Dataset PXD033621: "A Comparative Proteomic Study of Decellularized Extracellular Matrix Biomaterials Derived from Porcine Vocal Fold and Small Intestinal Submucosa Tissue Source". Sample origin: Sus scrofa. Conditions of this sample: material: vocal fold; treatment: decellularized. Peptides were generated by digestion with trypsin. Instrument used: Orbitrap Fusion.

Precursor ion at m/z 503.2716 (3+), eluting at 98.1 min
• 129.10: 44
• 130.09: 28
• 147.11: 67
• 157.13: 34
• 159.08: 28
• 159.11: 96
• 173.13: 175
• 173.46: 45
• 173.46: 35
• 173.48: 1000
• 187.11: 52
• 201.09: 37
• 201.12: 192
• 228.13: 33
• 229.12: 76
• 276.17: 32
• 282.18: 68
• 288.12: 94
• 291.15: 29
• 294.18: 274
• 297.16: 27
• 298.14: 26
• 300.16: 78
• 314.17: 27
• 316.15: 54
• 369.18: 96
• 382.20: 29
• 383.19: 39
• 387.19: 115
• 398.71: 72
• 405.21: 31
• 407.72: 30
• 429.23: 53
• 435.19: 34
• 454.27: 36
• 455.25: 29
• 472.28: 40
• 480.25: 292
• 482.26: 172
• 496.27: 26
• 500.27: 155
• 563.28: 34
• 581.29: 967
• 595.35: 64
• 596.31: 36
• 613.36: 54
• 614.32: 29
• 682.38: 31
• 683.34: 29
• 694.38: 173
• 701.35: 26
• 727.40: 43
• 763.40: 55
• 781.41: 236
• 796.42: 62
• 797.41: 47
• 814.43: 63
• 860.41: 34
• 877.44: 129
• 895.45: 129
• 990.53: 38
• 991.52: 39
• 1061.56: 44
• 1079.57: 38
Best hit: LSVEALNSLTGEFK (confident)
Monoisotopic mass: 1506.7930 Da
Precursor mass error: -0.0 ppm
Explained intensity: 73%
Protein: Creatine kinase M-type (CKM, Q5XLD3)
Protein's organism: Sus scrofa
Order not shown by the fragments: L1-S2, V3-E4, G11-E12
Peak identities:
m/z 129.10: y1-H2O
m/z 130.09: y1-NH3
m/z 147.11: y1
m/z 159.08: internal TG
m/z 159.11: internal SV-CO
m/z 173.13: a2
m/z 187.11: internal SV
m/z 201.09: internal EA
m/z 201.12: b2
m/z 228.13: internal LN
m/z 229.12: internal VE
m/z 276.17: y2-H2O
m/z 282.18: b3-H2O
m/z 288.12: internal TGE
m/z 291.15: y5++
m/z 294.18: y2
m/z 298.14: internal SVE-H2O
m/z 300.16: internal VEA
m/z 314.17: internal EAL
m/z 316.15: internal SVE
m/z 382.20: y7-H2O++
m/z 387.19: internal SVEA
m/z 405.21: y3-H2O
m/z 429.23: b4
m/z 435.19: internal TGEF
m/z 472.28: a5
m/z 480.25: y4
m/z 482.26: b5-H2O
m/z 500.27: b5
m/z 563.28: y5-H2O
m/z 581.29: y5
m/z 595.35: b6-H2O
m/z 613.36: b6
m/z 694.38: y6
m/z 727.40: b7
m/z 763.40: y7-H2O
m/z 781.41: y7
m/z 796.42: b8-H2O
m/z 797.41: b8-NH3
m/z 814.43: b8
m/z 877.44: y8-H2O
m/z 895.45: y8
m/z 990.53: y9-H2O
m/z 1061.56: y10-H2O
m/z 1079.57: y10